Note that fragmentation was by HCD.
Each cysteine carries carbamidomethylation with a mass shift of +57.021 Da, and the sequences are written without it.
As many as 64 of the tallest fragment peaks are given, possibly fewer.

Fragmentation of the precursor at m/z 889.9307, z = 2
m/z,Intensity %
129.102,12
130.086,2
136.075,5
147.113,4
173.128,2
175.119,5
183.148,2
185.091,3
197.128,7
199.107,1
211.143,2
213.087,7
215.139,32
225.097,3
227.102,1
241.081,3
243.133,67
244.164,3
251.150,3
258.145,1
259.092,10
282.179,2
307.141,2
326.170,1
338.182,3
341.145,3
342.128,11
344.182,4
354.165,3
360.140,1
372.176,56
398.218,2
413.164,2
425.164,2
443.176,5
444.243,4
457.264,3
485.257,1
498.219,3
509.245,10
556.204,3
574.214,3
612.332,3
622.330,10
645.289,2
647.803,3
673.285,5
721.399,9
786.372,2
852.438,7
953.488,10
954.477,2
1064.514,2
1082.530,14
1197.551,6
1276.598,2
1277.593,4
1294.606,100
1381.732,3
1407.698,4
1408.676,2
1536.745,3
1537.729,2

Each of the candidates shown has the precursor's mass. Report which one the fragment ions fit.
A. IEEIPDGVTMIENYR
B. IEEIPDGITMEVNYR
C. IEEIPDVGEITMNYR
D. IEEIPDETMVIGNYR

Answer: D

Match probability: 99%
Annotation: 1294.606: y11; 243.133: b2; 372.176: b3; 215.139: a2; 1082.530: y9; 342.128: int. PDE; 509.245: y4; 622.330: y5; 259.092: int. EE; 953.488: y8; 721.399: y6; 852.438: y7; 213.087: int. PD; 1197.551: y10; 175.119: y1; 673.285: int. PDETMV; 136.075: imm Y; 443.176: int. PDET; 1277.593: y11-NH3; 344.182: a3; 1407.698: y12; 354.165: b3-H2O; 574.214: int. PDETM; 1536.745: y13; 241.081: int. EE-H2O; 185.091: int. PD-CO; 338.182: y2; 647.803: y11++; 457.264: a4; 1276.598: y11-H2O; 211.143: int. IP; 1064.514: y9-H2O; 183.148: int. IP-CO; 485.257: b4; 326.170: int. IPD